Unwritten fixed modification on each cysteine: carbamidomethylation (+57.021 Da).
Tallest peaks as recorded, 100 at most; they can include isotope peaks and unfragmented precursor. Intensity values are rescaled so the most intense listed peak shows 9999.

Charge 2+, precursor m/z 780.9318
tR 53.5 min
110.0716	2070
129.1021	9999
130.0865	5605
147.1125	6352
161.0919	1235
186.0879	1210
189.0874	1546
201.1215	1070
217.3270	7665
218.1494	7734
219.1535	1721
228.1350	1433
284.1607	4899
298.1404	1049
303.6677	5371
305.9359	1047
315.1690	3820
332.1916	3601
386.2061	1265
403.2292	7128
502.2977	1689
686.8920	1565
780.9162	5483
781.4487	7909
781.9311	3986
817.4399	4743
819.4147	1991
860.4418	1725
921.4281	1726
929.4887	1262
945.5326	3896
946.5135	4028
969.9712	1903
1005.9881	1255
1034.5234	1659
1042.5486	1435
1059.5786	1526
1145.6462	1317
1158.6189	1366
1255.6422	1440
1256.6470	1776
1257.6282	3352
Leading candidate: STLNSLKDSIVANAK
Confidence: secure
Theoretical neutral mass: 1559.8519 Da
Precursor error: -1.8 ppm
Matched intensity: 55%
Bond coverage: 9 of 14
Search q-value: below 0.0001
Precursor neutral mass: 1559.849 Da
Order taken from the database: S1-T2, L3-N4, S5-L6, D8-I10
Peak labels: 147.11 y1, 218.15 y2, 332.19 y3, 403.23 y4, 502.30 y5, 817.44 y8, 945.53 y9, 1145.65 y11, 686.89 y13++, 189.09 b2, 129.10 y1-H2O, 130.09 y1-NH3, 201.12 y2-NH3, 315.17 y3-NH3, 386.21 y4-NH3, 284.16 b3-H2O, 1042.55 b10-NH3, 161.09 a2, 186.09 int. AN, 228.14 int. LN, 219.15 y2 M+1

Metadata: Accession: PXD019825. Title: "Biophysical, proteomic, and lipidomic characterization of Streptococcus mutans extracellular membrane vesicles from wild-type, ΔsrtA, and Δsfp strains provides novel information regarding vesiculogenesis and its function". Taxon: Streptococcus mutans serotype C. The sample: material: cytoplasmic membrane; medium: Terleckyj defined medium; genotype: wild type. Digestion enzyme: trypsin. MS/MS acquired on Q Exactive HF.